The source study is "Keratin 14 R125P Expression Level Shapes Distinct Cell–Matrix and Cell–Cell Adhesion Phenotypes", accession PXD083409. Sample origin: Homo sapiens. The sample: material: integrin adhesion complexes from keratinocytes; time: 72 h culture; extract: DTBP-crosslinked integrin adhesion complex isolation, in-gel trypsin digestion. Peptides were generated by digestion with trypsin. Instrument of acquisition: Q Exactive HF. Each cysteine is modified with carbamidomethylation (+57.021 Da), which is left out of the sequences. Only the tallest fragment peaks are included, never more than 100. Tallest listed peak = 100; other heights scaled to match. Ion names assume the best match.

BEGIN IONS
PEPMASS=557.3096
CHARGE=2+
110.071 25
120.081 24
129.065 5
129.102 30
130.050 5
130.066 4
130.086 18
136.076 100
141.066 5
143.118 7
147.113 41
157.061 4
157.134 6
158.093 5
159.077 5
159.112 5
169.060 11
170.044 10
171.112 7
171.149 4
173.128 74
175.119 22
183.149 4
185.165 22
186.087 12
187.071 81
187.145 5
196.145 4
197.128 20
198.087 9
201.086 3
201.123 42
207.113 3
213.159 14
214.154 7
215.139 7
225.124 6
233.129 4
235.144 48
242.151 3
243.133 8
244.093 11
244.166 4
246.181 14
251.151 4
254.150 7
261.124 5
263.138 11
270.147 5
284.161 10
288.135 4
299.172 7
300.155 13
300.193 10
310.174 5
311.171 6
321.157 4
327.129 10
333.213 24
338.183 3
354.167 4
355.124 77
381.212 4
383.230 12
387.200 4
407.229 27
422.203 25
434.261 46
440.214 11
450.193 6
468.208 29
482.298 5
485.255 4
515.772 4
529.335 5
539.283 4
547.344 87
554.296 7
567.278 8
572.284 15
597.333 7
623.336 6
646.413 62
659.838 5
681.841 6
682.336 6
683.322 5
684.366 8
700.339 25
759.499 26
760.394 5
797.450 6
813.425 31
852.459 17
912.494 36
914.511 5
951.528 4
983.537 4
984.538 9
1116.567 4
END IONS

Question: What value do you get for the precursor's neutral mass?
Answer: The expression (m/z − 1.00728) × 2 evaluates to 1112.605 Da.

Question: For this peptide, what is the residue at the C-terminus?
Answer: Residue: lysine (K).

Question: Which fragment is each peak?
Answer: y1 at 147.113 | y2 at 246.181 | y3 at 333.213 | y4 at 434.261 | y5 at 547.344 | y6 at 646.413 | y7 at 759.499 | b2 at 169.060 | b4 at 355.124 | b5 at 468.208 | b6 at 567.278 | y1-H2O at 129.102 | y1-NH3 at 130.086 | y5-H2O at 529.335 | a2 at 141.066 | a3 at 198.087 | a4 at 327.129 | a5 at 440.214 | a6 at 539.283 | int(GGE) at 244.093 | int(GEL) at 300.155

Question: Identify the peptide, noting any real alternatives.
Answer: (pyro)-QGGELVITSVK
Reliability: high
Lower-ranked matches: -

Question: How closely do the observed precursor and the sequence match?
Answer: Theoretical m/z = 557.3111, thus error = -2.8 ppm.

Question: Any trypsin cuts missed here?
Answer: Zero.

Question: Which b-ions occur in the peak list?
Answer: b2, b4, b5 and b6.